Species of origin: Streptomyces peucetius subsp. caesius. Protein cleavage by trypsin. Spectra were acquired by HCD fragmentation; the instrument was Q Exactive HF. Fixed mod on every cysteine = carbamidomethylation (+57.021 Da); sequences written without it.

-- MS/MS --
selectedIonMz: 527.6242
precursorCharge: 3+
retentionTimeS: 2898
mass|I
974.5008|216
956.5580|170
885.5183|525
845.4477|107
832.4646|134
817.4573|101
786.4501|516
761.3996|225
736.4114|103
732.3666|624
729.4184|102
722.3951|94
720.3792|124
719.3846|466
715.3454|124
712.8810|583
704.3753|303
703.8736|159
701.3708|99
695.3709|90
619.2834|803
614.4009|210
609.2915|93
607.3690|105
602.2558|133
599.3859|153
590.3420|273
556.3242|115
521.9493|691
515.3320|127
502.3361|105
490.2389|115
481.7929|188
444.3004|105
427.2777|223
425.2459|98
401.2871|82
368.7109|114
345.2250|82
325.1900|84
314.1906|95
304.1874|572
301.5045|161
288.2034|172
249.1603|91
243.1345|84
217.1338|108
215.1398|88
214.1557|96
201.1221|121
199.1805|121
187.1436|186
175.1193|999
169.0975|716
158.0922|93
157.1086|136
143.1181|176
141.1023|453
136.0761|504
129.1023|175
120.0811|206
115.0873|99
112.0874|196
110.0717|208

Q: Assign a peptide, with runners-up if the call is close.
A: RFEGELLEYLRR
Confidence: 0.99

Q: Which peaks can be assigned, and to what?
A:
y1 +R: 175.12
y3 +LR: 444.30
y4 +Y: 607.37
y4++: 304.19
y5 +E: 736.41
y5++: 368.71
y6++ +L: 425.25
y7++ +L: 481.79
y11++: 712.88
b4: 490.24
b5 +E: 619.28
b6 +L: 732.37
b7 +L: 845.45
b8 +E: 974.50
b11++ +YLR: 703.87
y1-H2O: 157.11
y1-NH3: 158.09
y2-NH3: 314.19
y3-NH3: 427.28
y4-NH3: 590.34
y5-NH3: 719.38
y6-NH3: 832.46
y11-NH3++: 704.38
b5-NH3: 602.26
b6-NH3: 715.35
b11-NH3++: 695.37
a7: 817.46
precursor-NH3+++: 521.95
internal-EL-CO: 215.14
internal-EL: 243.13
immonium R-NH3: 112.09
immonium F: 120.08
immonium Y: 136.08

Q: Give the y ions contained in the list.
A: y1, y3, y4, y5, y6, y7 and y11.

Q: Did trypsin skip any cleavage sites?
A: missed=2; after R1 and R11.

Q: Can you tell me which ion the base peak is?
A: The identity of the m/z 175.1193 peak is y1: the last residue (R), charge 1+.